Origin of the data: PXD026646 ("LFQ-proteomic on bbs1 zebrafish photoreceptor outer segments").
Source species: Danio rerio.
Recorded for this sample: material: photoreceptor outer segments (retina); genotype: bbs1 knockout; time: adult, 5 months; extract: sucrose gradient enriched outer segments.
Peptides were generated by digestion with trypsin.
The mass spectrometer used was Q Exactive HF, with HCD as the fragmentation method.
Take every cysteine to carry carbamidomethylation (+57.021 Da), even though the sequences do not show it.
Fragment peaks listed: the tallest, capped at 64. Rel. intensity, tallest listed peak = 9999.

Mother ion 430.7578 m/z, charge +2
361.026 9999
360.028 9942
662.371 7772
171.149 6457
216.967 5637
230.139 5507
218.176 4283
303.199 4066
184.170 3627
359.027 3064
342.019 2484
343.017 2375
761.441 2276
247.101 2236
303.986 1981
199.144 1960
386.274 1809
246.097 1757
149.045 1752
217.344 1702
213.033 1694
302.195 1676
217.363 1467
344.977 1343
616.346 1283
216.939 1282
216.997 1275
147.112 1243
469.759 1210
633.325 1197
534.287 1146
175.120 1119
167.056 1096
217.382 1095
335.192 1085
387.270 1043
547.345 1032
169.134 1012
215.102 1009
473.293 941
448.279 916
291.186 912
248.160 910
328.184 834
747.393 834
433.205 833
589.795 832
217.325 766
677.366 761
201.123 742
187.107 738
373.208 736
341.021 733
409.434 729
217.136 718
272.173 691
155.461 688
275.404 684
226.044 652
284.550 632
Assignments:
y1 +K: 147.112
y2 +T: 248.160
y3 +S: 335.192
y4 +L: 448.279
y5 +V: 547.345
y6 +D: 662.371
y7 +V: 761.441
b2 +VV: 199.144
a2: 171.149
Likeliest peptide: VVDVLSTK - almost certain, 99%
Modifications: none; Chemical formula: C38H69N9O13; Calculated mass: 859.5015 Da; Bond coverage: 7 of 7; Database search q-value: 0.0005; Measured neutral mass: 859.501 Da; Order taken from the database: none